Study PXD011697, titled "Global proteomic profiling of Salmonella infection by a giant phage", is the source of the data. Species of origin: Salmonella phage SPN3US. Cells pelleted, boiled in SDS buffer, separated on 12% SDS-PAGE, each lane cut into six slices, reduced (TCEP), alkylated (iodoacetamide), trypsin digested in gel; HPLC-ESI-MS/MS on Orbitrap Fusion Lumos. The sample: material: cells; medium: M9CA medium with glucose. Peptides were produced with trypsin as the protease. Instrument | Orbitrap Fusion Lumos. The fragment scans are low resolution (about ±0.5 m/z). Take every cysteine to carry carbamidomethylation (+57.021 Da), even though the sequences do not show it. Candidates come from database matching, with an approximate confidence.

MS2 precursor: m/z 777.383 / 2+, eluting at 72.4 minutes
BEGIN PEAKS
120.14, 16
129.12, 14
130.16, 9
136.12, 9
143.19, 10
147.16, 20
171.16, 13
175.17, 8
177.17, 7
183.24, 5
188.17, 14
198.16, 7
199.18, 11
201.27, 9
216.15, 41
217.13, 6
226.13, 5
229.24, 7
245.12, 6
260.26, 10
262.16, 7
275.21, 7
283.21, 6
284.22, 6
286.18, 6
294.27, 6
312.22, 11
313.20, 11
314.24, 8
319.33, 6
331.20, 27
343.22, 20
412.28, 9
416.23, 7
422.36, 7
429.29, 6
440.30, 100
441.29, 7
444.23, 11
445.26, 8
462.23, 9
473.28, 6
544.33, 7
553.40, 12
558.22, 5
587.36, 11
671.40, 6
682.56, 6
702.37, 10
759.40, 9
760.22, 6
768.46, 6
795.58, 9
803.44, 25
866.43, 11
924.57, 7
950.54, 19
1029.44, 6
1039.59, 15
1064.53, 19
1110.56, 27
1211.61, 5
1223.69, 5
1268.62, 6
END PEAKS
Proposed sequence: GDIGFNFTDNNVIK
Assignment confidence: secure
Modified residues: none
Monoisotopic mass: 1552.7522 Da
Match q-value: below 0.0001
Observed mass: 1552.751 Da
Explained peaks: {"y1 +K": 147.16, "y2 +I": 260.26, "y5 +NNV": 587.36, "y6 +D": 702.37, "y7 +T": 803.44, "y8 +F": 950.54, "y9 +N": 1064.53, "y10 +F": 1211.61, "y11 +G": 1268.62, "b3 +GDI": 286.18, "b4 +G": 343.22, "y1-H2O": 129.12, "a5": 462.23, "prec-H2O²⁺": 768.46, "Imm-F": 120.14}